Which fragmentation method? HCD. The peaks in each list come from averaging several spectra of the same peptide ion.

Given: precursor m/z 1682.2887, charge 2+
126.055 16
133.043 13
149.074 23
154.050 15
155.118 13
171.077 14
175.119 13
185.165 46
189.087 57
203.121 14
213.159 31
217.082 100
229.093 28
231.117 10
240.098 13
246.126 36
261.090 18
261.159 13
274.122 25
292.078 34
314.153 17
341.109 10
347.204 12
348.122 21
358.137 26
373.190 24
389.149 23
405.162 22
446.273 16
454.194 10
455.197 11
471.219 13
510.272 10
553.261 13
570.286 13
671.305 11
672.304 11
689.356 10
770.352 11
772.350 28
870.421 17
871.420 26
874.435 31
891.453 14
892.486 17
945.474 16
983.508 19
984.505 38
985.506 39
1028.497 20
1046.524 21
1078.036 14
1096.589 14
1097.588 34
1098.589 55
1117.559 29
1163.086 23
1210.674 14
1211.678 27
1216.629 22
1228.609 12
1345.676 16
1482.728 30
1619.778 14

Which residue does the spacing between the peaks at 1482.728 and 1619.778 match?
The distance between the peaks is 137.050, which fits the residue mass of histidine (H), 137.059.

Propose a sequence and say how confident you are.
MC[+57.0215]LVM[+15.9949]EQMGLVVEAHHHEVATAGQNEVATR
Chance of being right: 95%
Next best: none

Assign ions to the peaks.
* 133.04 = C(cam) immonium
* 175.12 = y(1)
* 292.08 = b(2)
* 347.20 = y(3)
* 373.19 = internal C[+57.0215]LV
* 389.15 = internal EQM
* 405.16 = b(3)
* 446.27 = y(4)
* 471.22 = internal QNEV
* 689.36 = y(6)
* 870.42 = y(16)-17(2+)
* 874.44 = y(8)
* 945.47 = y(9)
* 1028.50 = y(19)(2+)
* 1046.52 = y(10)
* 1078.04 = y(20)(2+)
* 1117.56 = y(11)
* 1163.09 = y(22)(2+)
* 1216.63 = y(12)
* 1228.61 = y(23)(2+)
* 1345.68 = y(13)
* 1482.73 = y(14)
* 1619.78 = y(15)

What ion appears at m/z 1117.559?
Ion y(11) is the peak at m/z 1117.559: the last 11 residues (ATAGQNEVATR), charge 1+.

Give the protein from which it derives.
Glutamine synthetase (glnA, P0A9C5), residues 196 to 225.

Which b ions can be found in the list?
b2 and b3.